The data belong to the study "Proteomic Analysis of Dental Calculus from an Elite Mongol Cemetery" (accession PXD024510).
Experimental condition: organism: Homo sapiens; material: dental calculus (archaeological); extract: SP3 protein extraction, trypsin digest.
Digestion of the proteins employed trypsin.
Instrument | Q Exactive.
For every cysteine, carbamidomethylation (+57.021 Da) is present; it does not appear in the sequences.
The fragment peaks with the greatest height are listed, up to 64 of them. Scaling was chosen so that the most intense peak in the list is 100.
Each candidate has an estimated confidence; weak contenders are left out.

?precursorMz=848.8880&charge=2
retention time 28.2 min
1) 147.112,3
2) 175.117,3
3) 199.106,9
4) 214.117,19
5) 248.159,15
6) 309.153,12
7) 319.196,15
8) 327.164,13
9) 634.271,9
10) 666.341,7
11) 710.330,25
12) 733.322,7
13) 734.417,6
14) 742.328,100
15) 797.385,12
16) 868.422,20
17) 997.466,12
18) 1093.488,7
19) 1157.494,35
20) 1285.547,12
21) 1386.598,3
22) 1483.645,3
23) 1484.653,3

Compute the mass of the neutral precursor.
1695.761 Da, from (m/z − 1.00728) × 2.

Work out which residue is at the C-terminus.
K, that is, lysine.

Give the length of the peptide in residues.
Residue count: 15.

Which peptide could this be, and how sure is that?
VNPTQCEAMTM[+15.9949]VATK, good; else VNPTQCEAM[+15.9949]TMVATK, speculative
The doubt is over which residue is modified.

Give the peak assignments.
147.112,y1
248.159,y2
319.196,y3
666.341,y6
797.385,y7
868.422,y8
997.466,y9
1157.494,y10
1285.547,y11
1386.598,y12
1483.645,y13
742.328,y13 2+
214.117,b2
1093.488,y10-CH4SO
634.271,y11-H2O 2+
710.330,y13-CH4SO 2+
733.322,y13-H2O 2+
199.106,int. PT
309.153,int. PTQ-H2O
327.164,int. PTQ
1484.653,y13 isotope

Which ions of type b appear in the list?
b2.

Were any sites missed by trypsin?
Count: 0.